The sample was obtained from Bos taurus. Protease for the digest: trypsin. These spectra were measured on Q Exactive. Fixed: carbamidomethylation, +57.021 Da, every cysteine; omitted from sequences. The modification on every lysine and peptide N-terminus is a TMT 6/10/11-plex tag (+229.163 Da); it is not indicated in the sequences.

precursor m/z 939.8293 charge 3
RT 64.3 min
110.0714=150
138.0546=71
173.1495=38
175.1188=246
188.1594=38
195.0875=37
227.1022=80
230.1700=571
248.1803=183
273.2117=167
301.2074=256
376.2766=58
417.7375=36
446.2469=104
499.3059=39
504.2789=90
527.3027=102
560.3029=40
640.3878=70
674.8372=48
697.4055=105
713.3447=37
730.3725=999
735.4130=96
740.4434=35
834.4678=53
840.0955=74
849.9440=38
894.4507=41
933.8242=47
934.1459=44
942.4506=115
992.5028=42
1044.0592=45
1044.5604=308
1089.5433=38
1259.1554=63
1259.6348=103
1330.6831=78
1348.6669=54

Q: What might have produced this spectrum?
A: APELGHGVEGGN(+0.98)VAKPDPEVTER
Chance of being right: 98%

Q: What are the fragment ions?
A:
175.1188 → y(1)
504.2789 → y(4)
730.3725 → y(6)
942.4506 → y(8)
735.4130 → y(11)++
849.9440 → y(14)++
992.5028 → y(17)++
1089.5433 → y(19)++
301.2074 → b(1)
527.3027 → b(3)
640.3878 → b(4)
697.4055 → b(5)
834.4678 → b(6)
417.7375 → b(6)++
446.2469 → b(7)++
560.3029 → b(9)++
1348.6669 → b(12)
674.8372 → b(12)++
1044.5604 → b(17)++
713.3447 → y(6)-NH3
273.2117 → a(1)
499.3059 → a(3)
933.8242 → p-H2O+++
934.1459 → p-NH3+++
195.0875 → internal GH
227.1022 → internal PE
110.0714 → imm(H)
230.1700 → cleaved tag

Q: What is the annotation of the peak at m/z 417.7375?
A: Peak m/z 417.7375 -> b(6)++: the first 6 residues (APELGH), charge 2+.

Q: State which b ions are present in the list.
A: b1, b3, b4, b5, b6, b7, b9, b12 and b17.